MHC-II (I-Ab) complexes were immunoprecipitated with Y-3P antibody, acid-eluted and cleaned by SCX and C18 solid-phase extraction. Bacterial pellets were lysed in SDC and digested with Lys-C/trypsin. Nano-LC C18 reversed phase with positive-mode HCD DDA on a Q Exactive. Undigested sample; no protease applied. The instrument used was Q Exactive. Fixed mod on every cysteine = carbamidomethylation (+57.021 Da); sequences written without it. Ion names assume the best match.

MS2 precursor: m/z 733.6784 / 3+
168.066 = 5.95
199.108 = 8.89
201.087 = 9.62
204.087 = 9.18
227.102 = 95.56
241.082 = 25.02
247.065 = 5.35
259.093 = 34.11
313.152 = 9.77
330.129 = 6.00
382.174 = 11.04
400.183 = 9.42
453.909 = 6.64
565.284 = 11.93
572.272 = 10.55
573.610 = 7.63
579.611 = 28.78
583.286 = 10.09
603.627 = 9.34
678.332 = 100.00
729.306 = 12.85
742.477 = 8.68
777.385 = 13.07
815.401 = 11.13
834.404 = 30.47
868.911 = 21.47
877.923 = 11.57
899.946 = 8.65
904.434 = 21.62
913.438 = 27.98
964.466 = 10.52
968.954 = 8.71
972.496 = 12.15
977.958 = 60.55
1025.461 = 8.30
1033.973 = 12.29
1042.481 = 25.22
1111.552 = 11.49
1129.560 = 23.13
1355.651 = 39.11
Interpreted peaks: 572.272 b5; 815.401 b7; 1129.560 b11; 565.284 b11(2+); 1355.651 b13; 678.332 b13(2+); 777.385 b15(2+); 834.404 b16(2+); 877.923 b17(2+); 913.438 b18(2+); 977.958 b19(2+); 1042.481 b20(2+); 227.102 y2-H2O; 729.306 y7-H2O; 1111.552 b11-H2O; 868.911 b17-H2O(2+); 904.434 b18-H2O(2+); 968.954 b19-H2O(2+); 1033.973 b20-NH3(2+); 199.108 TP internal; 201.087 AE internal; 241.082 EE-H2O internal; 259.093 EE internal; 313.152 PTN internal; 330.129 AEE internal; 400.183 PTNS internal
Top hit: KAQEDSRGVGTPEPTNSAEEP - confident, 99%
Mods: none; Chemical formula: C89H143N27O38; Share of listed intensity explained: 82%; Backbone bonds with an ion: 10 of 20; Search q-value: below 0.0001; Order not fixed by the main ion series: K1-D5, S6-R7, G8-T11, P12-E13, P14-T15